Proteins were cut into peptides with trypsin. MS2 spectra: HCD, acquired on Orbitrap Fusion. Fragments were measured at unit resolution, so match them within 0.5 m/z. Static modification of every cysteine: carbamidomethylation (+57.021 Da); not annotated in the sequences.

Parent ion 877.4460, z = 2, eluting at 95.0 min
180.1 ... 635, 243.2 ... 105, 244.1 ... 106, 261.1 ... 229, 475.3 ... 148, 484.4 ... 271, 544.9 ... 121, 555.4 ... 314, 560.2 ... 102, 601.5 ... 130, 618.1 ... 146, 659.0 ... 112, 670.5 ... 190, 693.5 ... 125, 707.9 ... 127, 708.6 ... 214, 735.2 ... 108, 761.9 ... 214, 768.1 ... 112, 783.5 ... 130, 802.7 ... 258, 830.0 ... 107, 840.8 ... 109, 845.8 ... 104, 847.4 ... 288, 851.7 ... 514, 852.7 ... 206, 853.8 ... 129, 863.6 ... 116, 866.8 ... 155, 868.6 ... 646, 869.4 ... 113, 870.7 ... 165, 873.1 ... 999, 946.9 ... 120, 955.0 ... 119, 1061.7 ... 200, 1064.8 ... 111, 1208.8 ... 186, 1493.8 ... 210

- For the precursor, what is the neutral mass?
  1752.877 Da, calculated as (m/z − 1.00728) × 2.

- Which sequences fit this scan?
  LM(ox)VDAFDYLDAPVLR
Confidence in the match: 99%
Lower-ranked matches: none close

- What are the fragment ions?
  243.2 (b2-H2O), 261.1 (b2), 475.3 (b4), 484.4 (y4), 555.4 (y5), 670.5 (y6), 693.5 (b6), 783.5 (y7), 868.6 (p-H2O^2), 1061.7 (y9), 1208.8 (y10), 1493.8 (y13)

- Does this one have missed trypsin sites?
  No missed cleavages.

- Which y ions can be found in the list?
  y4, y5, y6, y7, y9, y10 and y13.

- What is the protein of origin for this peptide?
  Pyruvate dehydrogenase E1 component subunit beta (BK022_02345, A0A1S1PBL6), residues 433 to 447 (other genes whose proteins hold it: 1).

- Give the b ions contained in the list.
  b2, b4 and b6.